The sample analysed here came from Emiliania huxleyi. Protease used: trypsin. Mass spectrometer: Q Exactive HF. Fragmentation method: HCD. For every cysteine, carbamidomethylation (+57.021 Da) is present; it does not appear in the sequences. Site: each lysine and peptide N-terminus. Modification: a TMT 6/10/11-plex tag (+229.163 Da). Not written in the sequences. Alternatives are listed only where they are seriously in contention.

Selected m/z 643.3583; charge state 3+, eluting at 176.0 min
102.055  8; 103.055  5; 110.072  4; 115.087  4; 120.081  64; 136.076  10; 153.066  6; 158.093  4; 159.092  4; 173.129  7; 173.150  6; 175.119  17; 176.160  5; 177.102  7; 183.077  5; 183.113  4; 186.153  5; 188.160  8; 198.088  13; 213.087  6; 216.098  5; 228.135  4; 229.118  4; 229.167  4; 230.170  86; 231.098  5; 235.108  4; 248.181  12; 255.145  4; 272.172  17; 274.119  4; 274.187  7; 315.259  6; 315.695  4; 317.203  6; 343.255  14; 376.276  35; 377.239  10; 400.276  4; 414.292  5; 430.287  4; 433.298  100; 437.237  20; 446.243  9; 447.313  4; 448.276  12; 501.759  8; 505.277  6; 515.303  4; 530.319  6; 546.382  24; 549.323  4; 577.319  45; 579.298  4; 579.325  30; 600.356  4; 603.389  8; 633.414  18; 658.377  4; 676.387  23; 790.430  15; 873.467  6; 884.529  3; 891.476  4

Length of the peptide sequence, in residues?
Number of residues: 14.

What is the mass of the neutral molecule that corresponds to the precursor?
1927.053 Da, the result of (m/z minus 1.00728) times 3.

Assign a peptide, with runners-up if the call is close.
FAEVNTEAGFSLGK
Chance of being right: 99%

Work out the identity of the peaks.
433.298 -> y2+, 230.170 -> tag ion, 120.081 -> immonium F, 577.319 -> b3+, 376.276 -> y1+, 546.382 -> y3+, 676.387 -> b4+, 633.414 -> y4+, 790.430 -> b5+, 198.088 -> internal-NT-H2O, 448.276 -> b2+, 377.239 -> b1+, 102.055 -> immonium E, 873.467 -> b6-H2O+, 213.087 -> internal-TE-H2O, 216.098 -> internal-NT, 231.098 -> internal-TE, 549.323 -> a3+, 658.377 -> b4-H2O+, 891.476 -> b6+, 235.108 -> internal-FS, 229.118 -> internal-EV

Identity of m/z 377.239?
m/z 377.239, ion b1+, the first residue (F), charge 1+.